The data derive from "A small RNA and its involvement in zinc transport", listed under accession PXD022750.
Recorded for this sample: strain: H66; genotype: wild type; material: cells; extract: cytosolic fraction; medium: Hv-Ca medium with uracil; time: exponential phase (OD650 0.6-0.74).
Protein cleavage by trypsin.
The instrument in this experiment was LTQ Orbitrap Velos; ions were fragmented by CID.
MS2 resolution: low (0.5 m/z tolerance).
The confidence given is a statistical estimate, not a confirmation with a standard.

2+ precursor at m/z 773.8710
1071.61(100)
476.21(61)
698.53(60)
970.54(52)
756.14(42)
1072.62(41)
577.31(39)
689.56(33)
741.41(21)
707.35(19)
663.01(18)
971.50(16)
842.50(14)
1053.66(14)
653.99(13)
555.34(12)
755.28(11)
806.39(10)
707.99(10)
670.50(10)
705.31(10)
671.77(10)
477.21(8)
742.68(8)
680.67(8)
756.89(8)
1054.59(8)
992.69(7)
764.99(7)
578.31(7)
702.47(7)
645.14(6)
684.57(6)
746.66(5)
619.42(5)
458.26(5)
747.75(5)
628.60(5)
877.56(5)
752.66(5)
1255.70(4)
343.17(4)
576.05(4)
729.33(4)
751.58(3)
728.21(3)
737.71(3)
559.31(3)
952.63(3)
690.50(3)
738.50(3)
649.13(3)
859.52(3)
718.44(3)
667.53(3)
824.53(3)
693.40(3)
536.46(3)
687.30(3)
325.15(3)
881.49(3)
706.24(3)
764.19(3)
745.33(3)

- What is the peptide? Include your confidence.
  RLDGIDATQTPSSAD - 0.99

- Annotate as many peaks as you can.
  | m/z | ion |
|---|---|
| 458.26 | y5-H2O |
| 476.21 | y5 |
| 477.21 | y5 isotope |
| 555.34 | b5 |
| 559.31 | y6-H2O |
| 577.31 | y6 |
| 578.31 | y6 isotope |
| 663.01 | b13-H2O++ |
| 670.50 | b6 |
| 671.77 | b13++ |
| 687.30 | y7-H2O |
| 705.31 | y7 |
| 706.24 | y7 isotope |
| 707.35 | b14++ |
| 741.41 | b7 |
| 764.99 | precursor-H2O++ |
| 806.39 | y8 |
| 824.53 | b8-H2O |
| 842.50 | b8 |
| 877.56 | y9 |
| 952.63 | b9-H2O |
| 970.54 | b9 |
| 971.50 | b9 isotope |
| 1053.66 | b10-H2O |
| 1071.61 | b10 |
| 1072.62 | b10 isotope |
| 1255.70 | b12 |

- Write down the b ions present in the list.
  b5, b6, b7, b8, b9, b10, b12, b13 and b14.

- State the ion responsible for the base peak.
  m/z 1071.61 is assigned as b10, that is, the first 10 residues (RLDGIDATQT), charge 1+.

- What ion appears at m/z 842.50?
  You are looking at b8 at m/z 842.50, which corresponds to the first 8 residues (RLDGIDAT), charge 1+.